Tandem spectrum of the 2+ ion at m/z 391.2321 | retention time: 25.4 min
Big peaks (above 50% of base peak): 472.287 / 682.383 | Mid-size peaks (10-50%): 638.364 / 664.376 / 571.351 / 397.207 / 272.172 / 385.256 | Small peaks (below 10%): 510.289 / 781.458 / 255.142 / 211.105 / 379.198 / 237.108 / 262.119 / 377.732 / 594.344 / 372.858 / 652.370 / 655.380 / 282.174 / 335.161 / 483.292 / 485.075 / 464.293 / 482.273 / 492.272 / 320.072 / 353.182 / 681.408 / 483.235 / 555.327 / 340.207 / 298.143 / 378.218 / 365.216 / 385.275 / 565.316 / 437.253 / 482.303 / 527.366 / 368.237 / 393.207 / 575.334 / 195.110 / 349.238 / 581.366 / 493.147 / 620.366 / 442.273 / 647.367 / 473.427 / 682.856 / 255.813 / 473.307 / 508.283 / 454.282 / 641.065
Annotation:
b2	211.105
y4-H2O	454.282
y4	472.287
y5	571.351
p	781.458
Matches: {"[Gln->pyro-Glu]-QVVPVTR": "low"}

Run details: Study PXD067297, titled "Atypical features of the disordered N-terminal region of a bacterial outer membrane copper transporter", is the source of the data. The biological material was derived from Caulobacter vibrioides NA1000. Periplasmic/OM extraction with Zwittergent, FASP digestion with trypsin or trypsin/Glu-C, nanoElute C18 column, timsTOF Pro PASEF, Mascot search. The proteins had been digested by trypsin. The peptides were measured on timsTOF Pro.